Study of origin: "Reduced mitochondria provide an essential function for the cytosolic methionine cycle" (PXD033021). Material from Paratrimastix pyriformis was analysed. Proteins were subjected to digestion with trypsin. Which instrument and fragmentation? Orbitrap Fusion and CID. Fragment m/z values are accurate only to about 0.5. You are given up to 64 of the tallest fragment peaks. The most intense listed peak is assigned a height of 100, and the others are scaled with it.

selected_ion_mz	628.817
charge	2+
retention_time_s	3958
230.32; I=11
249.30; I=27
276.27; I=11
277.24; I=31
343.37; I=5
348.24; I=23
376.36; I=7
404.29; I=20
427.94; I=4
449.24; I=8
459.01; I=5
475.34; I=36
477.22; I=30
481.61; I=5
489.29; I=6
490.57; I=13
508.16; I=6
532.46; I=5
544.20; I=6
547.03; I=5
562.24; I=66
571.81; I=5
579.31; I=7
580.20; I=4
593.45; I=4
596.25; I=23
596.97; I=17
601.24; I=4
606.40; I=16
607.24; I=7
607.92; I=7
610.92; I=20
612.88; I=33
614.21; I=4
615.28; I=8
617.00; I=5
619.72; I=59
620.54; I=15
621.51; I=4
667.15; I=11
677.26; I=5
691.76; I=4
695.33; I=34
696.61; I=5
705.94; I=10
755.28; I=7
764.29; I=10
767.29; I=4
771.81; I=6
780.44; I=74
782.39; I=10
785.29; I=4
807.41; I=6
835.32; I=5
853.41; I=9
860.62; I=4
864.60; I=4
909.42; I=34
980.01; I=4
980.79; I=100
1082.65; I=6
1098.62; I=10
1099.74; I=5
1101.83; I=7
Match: YLAEFASAQTR
Estimated probability: 0.99
Close rivals: none close
PTMs: none
Molecular formula: C56H85N15O18
Protein: 14-3-3 protein epsilon (PAPYR_2795, A0ABQ8UP39)
Residues: 133-143
Peak assignments: {"249.30": "a2", "276.27": "y2", "277.24": "b2", "348.24": "b3", "404.29": "y3", "449.24": "a4", "475.34": "y4", "477.22": "b4", "544.20": "y5-H2O", "562.24": "y5", "606.40": "b5-H2O", "607.24": "b5-H2O+i", "615.28": "y6-H2O", "619.72": "precursor-H2O²⁺", "677.26": "b6-H2O", "695.33": "b6", "764.29": "b7-H2O", "780.44": "y7", "782.39": "b7", "835.32": "b8-H2O", "853.41": "b8", "909.42": "y8", "980.79": "y9", "1082.65": "b10"}